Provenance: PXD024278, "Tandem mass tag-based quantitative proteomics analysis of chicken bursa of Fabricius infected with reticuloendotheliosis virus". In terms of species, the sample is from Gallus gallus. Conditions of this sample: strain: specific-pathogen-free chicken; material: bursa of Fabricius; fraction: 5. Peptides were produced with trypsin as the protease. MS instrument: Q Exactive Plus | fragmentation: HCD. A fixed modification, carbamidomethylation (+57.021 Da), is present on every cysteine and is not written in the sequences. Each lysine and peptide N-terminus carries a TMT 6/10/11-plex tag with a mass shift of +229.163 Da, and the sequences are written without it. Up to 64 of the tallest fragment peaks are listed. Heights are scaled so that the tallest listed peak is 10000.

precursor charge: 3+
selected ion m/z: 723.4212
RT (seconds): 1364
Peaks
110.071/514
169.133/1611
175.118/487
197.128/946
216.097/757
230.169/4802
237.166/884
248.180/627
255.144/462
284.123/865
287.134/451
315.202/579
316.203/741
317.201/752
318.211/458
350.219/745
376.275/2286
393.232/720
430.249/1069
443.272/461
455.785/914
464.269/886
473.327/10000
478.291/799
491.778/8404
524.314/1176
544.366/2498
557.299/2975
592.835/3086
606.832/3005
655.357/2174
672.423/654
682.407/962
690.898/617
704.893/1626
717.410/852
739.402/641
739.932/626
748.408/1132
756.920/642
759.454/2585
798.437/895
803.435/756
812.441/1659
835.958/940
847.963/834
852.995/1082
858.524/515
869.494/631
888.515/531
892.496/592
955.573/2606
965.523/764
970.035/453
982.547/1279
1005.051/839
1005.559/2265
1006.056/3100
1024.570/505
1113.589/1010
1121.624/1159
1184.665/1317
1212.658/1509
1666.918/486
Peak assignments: 169.133 = int. VP-CO, 197.128 = int. VP, 216.097 = int. SQ, 230.169 = intact tag, 237.166 = y2 2+, 284.123 = int. PAD, 287.134 = int. SQA, 350.219 = b4 2+, 376.275 = y1, 430.249 = b2, 473.327 = y2, 478.291 = y7 2+, 491.778 = b7 2+, 544.366 = y3, 557.299 = b8 2+, 606.832 = b9 2+, 655.357 = b10 2+, 672.423 = y4, 682.407 = b4-NH3, 704.893 = b11 2+, 717.410 = prec-NH3 3+, 739.402 = b12-H2O 2+, 748.408 = b12 2+, 759.454 = y5, 803.435 = b13-H2O 2+, 812.441 = b13 2+, 847.963 = b14 2+, 858.524 = y6, 869.494 = y14 2+, 955.573 = y7, 965.523 = b7-NH3, 982.547 = b7, 1113.589 = b8, 1184.665 = a9, 1212.658 = b9
Possible peptides: {"AELRPADMVPVSQAPK selected as M+1": "fairly confident"}
Modified residues: only the fixed ones | Formula: C90[13C]8H165N23[15N]2O27S | Calculated mass: 2166.2237 Da